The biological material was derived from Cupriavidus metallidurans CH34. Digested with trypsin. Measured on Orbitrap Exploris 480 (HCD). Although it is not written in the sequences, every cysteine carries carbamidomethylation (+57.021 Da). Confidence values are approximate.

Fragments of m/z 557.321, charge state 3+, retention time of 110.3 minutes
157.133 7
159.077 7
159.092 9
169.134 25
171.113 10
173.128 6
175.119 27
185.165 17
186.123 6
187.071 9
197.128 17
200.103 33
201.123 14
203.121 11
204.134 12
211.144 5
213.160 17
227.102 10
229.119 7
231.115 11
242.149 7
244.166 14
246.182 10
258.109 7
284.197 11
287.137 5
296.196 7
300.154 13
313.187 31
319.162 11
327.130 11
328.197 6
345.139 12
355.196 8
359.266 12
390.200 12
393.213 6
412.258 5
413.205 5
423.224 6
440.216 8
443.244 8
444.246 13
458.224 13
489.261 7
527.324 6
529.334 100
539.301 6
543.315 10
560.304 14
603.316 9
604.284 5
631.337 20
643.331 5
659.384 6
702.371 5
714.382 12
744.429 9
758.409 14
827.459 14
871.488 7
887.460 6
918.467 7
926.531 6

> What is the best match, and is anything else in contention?
DKLQSAAIVLAAVADGK
Confidence: 0.99

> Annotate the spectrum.
y2-H2O+ = 186.123, y2+ = 204.134, b2-NH3+ = 227.102, y3+ = 319.162, y4+ = 390.200, y5+ = 489.261, y6+ = 560.304, y7+ = 631.337, b6+ = 643.331, b7+ = 714.382, y8+ = 744.429, b8+ = 827.459, b9+ = 926.531

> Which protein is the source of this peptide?
Alanine--tRNA ligase (alaS, Q1LQ59), residues 794 to 810.

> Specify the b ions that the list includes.
b6, b7, b8 and b9.

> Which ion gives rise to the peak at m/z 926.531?
The ion b9+ gives the peak at m/z 926.531; it corresponds to the first 9 residues (DKLQSAAIV), charge 1+.

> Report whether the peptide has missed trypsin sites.
1, after K2.